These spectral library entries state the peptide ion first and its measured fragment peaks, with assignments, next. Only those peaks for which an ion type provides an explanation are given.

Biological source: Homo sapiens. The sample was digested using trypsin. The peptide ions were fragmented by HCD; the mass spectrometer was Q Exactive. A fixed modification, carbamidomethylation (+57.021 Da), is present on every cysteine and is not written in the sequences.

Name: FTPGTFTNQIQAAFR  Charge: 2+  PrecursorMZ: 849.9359
120.081 = 535 (imm. F)
155.082 = 912 (PG internal)
158.091 = 177 (y1-NH3)
175.119 = 462 (y1)
221.128 = 613 (a2)
238.118 = 618 (TPG-H2O internal)
249.123 = 290 (b2)
256.129 = 730 (TPG internal)
322.186 = 247 (y2)
393.226 = 284 (y3)
464.265 = 488 (y4)
486.242 = 202 (b5-H2O)
575.297 = 198 (y5-NH3)
592.323 = 595 (y5)
705.404 = 706 (y6)
833.464 = 523 (y7)
947.510 = 763 (y8)
1048.559 = 999 (y9)
1195.618 = 459 (y10)
1296.646 = 226 (y11)
1353.695 = 437 (y12)
1450.742 = 411 (y13)
Estimated confidence: 99%